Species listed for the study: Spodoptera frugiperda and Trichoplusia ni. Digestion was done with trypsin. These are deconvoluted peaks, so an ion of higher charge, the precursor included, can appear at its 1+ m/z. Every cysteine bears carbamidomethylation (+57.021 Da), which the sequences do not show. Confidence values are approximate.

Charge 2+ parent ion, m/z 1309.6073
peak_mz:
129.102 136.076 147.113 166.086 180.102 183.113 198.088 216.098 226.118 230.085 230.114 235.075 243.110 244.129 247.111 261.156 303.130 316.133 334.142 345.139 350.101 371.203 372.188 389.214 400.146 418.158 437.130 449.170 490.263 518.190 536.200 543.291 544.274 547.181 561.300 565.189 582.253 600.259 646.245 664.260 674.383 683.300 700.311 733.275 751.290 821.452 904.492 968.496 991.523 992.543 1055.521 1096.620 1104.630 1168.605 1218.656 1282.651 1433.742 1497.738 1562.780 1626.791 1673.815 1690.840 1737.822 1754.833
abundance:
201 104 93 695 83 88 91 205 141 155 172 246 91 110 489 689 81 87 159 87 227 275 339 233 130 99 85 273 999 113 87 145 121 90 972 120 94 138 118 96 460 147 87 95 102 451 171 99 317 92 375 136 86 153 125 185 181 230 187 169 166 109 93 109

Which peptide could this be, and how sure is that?
VM(+15.99)SDSQSLQESQNLSM(+15.99)FLATQNK 0.99

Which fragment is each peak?
147.11: y1
261.16: y2
389.21: y3
490.26: y4
561.30: y5
674.38: y6
821.45: y7
968.50: y8
1055.52: y9
1168.61: y10
1282.65: y11
1497.74: y13
1626.79: y14
1754.83: y15
247.11: b2
334.14: b3
449.17: b4
536.20: b5
664.26: b6
751.29: b7
129.10: y1-H2O
244.13: y2-NH3
371.20: y3-H2O
372.19: y3-NH3
543.29: y5-H2O
544.27: y5-NH3
904.49: y8-CH4SO
991.52: y9-CH4SO
1218.66: y11-CH4SO
1433.74: y13-CH4SO
1562.78: y14-CH4SO
1690.84: y15-CH4SO
1737.82: y15-NH3
183.11: b2-CH4SO
316.13: b3-H2O
518.19: b5-H2O
600.26: b6-CH4SO
646.25: b6-H2O
733.28: b7-H2O
198.09: int SQ-H2O
216.10: int SQ
230.11: int TQ
235.08: int M(+15.99)S
243.11: int QN
303.13: int SQS
345.14: int QES
350.10: int M(+15.99)SD
418.16: int SDSQ
437.13: int M(+15.99)SDS

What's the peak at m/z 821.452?
Ion y7 is the peak at m/z 821.452: the last 7 residues (FLATQNK), charge 1+.

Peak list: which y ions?
y1, y2, y3, y4, y5, y6, y7, y8, y9, y10, y11, y13, y14 and y15.

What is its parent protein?
Cytoplasmic FMR1-interacting protein (LOC118281268, A0A9R0E225, Spodoptera frugiperda), residues 199 to 221 (not unique: other genes encoding it, 2).